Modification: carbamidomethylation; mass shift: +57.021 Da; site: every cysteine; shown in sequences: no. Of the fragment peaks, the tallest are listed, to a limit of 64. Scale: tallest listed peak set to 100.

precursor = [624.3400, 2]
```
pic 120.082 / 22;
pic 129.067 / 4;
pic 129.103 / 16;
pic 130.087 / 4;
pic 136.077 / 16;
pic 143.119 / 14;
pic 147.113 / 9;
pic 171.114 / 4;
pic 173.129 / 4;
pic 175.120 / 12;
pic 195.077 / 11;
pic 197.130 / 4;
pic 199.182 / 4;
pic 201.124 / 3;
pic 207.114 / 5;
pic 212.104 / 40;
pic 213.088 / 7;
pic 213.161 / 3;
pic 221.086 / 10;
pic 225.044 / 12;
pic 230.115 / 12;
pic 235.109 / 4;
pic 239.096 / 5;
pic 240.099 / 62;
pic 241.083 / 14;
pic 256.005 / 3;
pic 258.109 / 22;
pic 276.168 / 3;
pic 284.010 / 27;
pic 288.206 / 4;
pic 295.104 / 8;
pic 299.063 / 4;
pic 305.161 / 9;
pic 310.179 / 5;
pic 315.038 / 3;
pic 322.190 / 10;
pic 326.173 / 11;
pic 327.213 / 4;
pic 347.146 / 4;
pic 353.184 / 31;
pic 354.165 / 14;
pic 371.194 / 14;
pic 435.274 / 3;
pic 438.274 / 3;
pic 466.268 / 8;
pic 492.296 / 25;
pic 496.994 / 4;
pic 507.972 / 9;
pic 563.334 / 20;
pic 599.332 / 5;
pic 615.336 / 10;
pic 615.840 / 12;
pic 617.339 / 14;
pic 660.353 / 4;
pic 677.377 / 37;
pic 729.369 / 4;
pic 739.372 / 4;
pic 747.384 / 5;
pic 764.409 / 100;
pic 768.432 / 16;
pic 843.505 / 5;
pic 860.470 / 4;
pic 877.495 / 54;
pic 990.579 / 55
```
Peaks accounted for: 322.190 y2; 435.274 y3; 492.296 y4; 563.334 y5; 677.377 y6; 764.409 y7; 877.495 y8; 990.579 y9; 258.109 b2; 371.194 b3; 305.161 y2-NH3; 660.353 y6-NH3; 747.384 y7-NH3; 860.470 y8-NH3; 240.099 b2-H2O; 241.083 b2-NH3; 353.184 b3-H2O; 354.165 b3-NH3; 466.268 b4-H2O; 739.372 b7-NH3; 230.115 a2; 615.336 parent-H2O 2+; 129.067 int(AG); 143.119 int(GL-CO); 171.114 int(GL); 173.129 int(LS-CO); 201.124 int(LS); 120.082 Imm-F; 615.840 parent-H2O 2+ M+1
Proposed peptide: QEILSNAGLRF [0.99]
Modifications: none
Matched intensity: 66%
Order taken from the database: Q1-E2, R10-F11

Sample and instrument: organism=Homo sapiens. The fragmentation method was HCD.